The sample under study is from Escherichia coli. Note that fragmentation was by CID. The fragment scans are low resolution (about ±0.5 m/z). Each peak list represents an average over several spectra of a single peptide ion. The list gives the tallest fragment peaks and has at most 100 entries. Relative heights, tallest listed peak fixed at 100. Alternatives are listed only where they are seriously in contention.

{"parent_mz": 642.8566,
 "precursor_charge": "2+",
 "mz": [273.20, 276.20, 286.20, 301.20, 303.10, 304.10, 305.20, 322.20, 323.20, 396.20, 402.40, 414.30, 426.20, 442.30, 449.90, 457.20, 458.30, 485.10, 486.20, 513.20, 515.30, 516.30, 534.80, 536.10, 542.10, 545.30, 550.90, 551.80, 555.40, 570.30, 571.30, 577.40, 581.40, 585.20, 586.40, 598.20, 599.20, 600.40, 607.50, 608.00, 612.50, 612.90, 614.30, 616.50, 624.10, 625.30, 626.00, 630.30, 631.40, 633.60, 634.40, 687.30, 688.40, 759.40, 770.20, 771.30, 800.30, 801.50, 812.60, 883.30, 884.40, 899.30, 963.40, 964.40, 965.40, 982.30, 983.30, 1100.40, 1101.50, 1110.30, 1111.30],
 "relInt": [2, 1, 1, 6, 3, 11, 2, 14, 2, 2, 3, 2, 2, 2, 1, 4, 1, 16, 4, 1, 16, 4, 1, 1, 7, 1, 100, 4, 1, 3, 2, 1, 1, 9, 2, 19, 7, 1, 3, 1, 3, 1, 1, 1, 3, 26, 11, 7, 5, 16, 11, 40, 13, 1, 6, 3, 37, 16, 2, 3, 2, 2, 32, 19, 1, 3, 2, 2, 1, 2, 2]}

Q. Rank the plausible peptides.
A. AIHYIGDLVQR (confidence 0.99)

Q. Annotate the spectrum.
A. 303.10 y2; 304.10 b3-H2O; 322.20 b3; 457.20 a4; 485.10 b4; 486.20 b4 M+1; 515.30 y4; 516.30 y4 M+1; 550.90 y9²⁺; 570.30 a5; 598.20 b5; 599.20 b5 M+1; 630.30 y5; 633.60 prec-H2O²⁺; 687.30 y6; 688.40 y6 M+1; 770.20 b7; 771.30 b7 M+1; 800.30 y7; 883.30 b8; 884.40 b8 M+1; 963.40 y8; 982.30 b9; 983.30 b9 M+1

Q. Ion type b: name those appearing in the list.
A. b3, b4, b5, b7, b8 and b9.

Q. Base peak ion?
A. The ion y9²⁺ accounts for m/z 550.90: the last 9 residues (HYIGDLVQR), charge 2+.

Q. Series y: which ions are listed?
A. y2, y4, y5, y6, y7, y8 and y9.